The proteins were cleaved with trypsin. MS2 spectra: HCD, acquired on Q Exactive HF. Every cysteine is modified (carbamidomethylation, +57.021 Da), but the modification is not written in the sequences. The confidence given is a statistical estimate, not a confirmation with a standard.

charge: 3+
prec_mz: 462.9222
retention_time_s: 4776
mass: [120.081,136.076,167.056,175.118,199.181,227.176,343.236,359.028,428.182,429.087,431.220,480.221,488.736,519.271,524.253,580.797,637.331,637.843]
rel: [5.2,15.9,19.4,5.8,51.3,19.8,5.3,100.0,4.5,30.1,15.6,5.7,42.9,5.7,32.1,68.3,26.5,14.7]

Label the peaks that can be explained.
175.118 -> y1+ +R, 519.271 -> y4+ +IAC, 431.220 -> y7++ +RGE, 488.736 -> y8++ +N(deam), 524.253 -> y9++ +A, 580.797 -> y10++ +I, 637.331 -> y11++ +L, 227.176 -> b2+ +IL, 480.221 -> y8-NH3++, 199.181 -> a2+

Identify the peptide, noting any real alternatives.
  ILIAN(deam)RGEIACR	98%

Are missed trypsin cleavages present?
The number of missed sites is 1: after R6.